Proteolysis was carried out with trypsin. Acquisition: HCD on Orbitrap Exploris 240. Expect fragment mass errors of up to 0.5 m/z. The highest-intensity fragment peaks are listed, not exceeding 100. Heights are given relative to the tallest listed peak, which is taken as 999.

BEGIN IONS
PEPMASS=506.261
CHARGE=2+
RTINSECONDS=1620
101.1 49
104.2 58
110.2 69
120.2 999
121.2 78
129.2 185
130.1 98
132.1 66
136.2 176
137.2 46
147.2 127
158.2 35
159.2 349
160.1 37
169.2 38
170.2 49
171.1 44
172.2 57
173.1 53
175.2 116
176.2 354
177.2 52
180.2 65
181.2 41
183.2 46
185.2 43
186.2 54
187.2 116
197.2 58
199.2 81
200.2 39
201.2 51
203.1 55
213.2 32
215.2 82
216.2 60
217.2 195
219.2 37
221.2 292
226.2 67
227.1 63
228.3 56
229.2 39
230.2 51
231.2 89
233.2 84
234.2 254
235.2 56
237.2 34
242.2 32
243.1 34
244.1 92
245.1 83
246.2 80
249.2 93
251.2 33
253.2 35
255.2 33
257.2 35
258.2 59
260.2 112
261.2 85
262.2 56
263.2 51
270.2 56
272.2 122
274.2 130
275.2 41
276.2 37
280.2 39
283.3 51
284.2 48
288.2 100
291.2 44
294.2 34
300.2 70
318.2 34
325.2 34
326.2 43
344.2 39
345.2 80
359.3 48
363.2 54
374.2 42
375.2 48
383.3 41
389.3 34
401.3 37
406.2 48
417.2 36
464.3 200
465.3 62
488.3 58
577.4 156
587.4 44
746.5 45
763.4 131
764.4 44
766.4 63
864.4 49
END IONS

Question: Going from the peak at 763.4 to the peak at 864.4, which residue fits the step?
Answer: The gap amounts to 101.0; the matching residue is threonine (T) at residue mass 101.0.

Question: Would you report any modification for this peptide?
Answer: Negative.

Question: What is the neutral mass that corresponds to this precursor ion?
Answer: Neutral mass = 2 × (m/z − 1.00728) = 1010.507 Da.

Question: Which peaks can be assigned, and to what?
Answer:
- y1, 147.2
- y2, 234.2
- y3, 363.2
- y4, 464.3
- y5, 577.4
- y6, 763.4
- y7, 864.4
- b2, 249.2
- y1-H2O, 129.2
- y2-NH3, 217.2
- y3-H2O, 345.2
- b2-H2O, 231.2
- b3-H2O, 417.2
- a2, 221.2
- imm(W), 159.2
- y4 isotope, 465.3
- y6 isotope, 764.4

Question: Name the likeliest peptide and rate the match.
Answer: FTWLTESK 99%